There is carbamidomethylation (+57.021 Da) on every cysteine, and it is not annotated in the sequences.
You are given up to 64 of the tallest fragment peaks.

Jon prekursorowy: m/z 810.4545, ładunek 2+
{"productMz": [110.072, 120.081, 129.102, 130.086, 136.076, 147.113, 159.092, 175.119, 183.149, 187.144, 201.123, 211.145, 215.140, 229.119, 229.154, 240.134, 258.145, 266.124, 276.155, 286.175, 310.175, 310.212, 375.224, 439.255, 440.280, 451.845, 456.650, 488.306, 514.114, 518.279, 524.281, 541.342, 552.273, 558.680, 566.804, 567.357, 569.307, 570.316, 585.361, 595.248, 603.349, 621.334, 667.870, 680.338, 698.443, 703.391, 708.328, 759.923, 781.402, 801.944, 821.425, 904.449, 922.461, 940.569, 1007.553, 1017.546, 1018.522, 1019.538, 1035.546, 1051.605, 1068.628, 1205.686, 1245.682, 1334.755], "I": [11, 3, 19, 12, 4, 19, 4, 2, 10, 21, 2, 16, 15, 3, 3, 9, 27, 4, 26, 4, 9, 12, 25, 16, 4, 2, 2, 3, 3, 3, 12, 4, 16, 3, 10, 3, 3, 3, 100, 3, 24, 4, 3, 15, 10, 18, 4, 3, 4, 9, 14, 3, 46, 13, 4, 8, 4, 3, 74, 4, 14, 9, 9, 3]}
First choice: TLAEHQQ(deam)LIPLVEK (secure)
Chemical formula: C73H122N18O23; Precursor error: +0.9 ppm; Bond coverage: 12 of 13; Neutral mass: 1618.894 Da
Peak annotations:
* 585.361 = y5
* 1035.546 = b9
* 922.461 = b8
* 258.145 = y2-H2O
* 276.155 = y2
* 375.224 = y3
* 603.349 = y10^2+
* 187.144 = a2
* 147.113 = y1
* 129.102 = y1-H2O
* 703.391 = y12^2+
* 211.145 = internal-IP
* 552.273 = b5
* 439.255 = internal-PLVE
* 215.140 = b2
* 680.338 = b6
* 1068.628 = y9
* 940.569 = y8
* 310.212 = internal-PLV
* 130.086 = y1-NH3
* 524.281 = a5
* 110.072 = immonium H
* 698.443 = y6
* 183.149 = internal-IP-CO
* 566.804 = b10^2+
* 1205.686 = y10
* 801.944 = p-NH3^2+
* 1245.682 = b11
* 1017.546 = b9-H2O
* 286.175 = b3
* 1007.553 = a9
* 1051.605 = y9-NH3
* 266.124 = internal-HQ
* 1018.522 = b9-NH3
* 518.279 = b9^2+
* 229.119 = internal-VE
* 904.449 = b8-H2O
* 759.923 = y13^2+
* 567.357 = y5-H2O
* 488.306 = y4
* 667.870 = y11^2+
* 201.123 = internal-VE-CO

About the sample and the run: The sample was obtained from Homo sapiens. The peptides result from digestion with trypsin. Spectra were acquired by HCD fragmentation.